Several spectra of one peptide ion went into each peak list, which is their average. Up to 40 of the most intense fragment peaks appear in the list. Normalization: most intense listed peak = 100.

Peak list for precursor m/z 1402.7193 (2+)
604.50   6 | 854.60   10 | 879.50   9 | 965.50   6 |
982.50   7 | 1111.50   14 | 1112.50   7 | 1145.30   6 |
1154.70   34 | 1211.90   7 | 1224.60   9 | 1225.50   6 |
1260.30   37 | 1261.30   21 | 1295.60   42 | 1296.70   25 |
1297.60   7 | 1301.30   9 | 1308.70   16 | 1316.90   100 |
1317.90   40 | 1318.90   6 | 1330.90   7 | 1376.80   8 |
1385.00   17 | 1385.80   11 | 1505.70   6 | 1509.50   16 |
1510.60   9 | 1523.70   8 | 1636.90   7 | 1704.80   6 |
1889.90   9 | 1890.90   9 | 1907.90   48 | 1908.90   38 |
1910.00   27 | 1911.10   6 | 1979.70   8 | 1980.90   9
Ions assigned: y9+ = 982.50 | y10+ = 1111.50 | y11+ = 1224.60 | y12+ = 1295.60 | y14+ = 1523.70 | y15+ = 1636.90 | y18+ = 1907.90 | y24++ = 1260.30 | y25++ = 1316.90 | b15+ = 1509.50 | b25++ = 1301.30 | y9-NH3+ = 965.50 | y14-H2O+ = 1505.70 | y18-H2O+ = 1889.90 | b14-H2O+ = 1376.80 | y10+ 13C = 1112.50 | y11+ 13C = 1225.50 | y12+ 13C = 1296.70 | b15+ 13C = 1510.60 | y18+ 13C = 1908.90
Leading candidate: GDIPDLSQAPSSLLDALEQHLASLEGK, 0.99
Mods: none | Calculated monoisotopic mass: 2803.4240 Da | Bond coverage: 10 of 26 | From protein: Phosphatidylinositol-binding clathrin assembly protein (Picalm, O55012) | Residues the ladder does not order: G1-D2, P4-A9, P10-S12, L14-D15, Q19-E25, G26-K27

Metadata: The sample analysed here came from Rattus norvegicus. Method used for fragmentation: CID. Fragment m/z values are accurate only to about 0.5.